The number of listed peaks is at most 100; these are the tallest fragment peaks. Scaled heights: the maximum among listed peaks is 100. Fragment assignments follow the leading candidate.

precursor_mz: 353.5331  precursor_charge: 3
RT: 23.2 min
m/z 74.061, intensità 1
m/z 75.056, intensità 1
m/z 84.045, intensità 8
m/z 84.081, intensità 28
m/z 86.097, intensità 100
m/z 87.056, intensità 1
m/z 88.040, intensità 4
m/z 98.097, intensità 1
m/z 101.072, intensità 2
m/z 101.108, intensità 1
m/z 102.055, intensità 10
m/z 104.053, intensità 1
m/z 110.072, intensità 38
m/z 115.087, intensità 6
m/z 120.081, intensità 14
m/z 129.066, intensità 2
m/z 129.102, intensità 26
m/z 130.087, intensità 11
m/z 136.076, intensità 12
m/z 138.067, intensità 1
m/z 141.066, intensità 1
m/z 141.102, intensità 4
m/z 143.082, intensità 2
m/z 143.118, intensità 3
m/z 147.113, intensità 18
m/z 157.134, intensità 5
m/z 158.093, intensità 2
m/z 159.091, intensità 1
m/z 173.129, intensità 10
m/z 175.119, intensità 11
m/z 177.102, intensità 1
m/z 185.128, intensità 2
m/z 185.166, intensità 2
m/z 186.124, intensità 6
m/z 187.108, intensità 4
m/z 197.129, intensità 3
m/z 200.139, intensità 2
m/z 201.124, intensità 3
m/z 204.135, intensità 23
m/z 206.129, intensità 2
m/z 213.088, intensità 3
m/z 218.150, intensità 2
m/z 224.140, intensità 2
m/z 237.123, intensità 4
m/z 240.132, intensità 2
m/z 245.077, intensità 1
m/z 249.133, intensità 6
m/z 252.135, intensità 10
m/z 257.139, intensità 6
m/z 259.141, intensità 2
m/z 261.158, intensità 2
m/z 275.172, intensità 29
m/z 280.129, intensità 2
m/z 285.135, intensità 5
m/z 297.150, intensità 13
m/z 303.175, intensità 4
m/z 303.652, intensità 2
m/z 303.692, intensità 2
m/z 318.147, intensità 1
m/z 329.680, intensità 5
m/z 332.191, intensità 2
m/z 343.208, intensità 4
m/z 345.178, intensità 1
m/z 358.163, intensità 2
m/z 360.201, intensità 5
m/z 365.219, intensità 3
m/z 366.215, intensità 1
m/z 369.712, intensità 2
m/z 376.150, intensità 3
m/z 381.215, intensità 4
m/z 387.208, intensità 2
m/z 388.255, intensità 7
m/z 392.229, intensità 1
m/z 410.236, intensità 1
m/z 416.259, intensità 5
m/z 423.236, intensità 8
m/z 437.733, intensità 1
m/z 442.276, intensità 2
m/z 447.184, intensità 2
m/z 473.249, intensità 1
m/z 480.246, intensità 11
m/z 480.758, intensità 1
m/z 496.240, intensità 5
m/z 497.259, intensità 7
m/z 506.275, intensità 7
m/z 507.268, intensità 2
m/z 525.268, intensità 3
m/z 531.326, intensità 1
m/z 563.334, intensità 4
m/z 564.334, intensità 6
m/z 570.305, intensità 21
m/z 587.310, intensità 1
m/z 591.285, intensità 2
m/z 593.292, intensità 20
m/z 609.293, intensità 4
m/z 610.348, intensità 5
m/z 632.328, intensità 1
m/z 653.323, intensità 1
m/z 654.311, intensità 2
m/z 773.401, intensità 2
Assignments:
* 175.119 = y1 +R
* 303.175 = y3 +GA
* 497.259 = y4 +H(+57.02)
* 249.133 = y4++
* 610.348 = y5 +L
* 773.401 = y6 +Y
* 387.208 = y6++
* 437.733 = y7++ +T
* 473.249 = y8++ +A
* 185.128 = b2 +IA
* 158.093 = y1-NH3
* 157.134 = a2
* 74.061 = imm T
* 86.097 = imm L/I
* 110.072 = imm H
* 136.076 = imm Y
Candidate sequences:
1. IATYLH(+57.02)GAR | leaning

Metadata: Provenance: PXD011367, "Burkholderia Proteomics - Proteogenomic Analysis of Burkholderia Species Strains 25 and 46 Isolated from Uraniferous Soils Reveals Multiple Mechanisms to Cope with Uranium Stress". Sample source (organism): Burkholderia sp. H5.7(2011). Recorded for this sample: strain: SRS-46; genome: SAMN08567954; material: cells; treatment: uranyl nitrate; dose: 1000 µM uranium; time: 1 day; medium: 4 M medium with 0.04% yeast extract. The proteins underwent trypsin digestion. Data were collected on Q Exactive.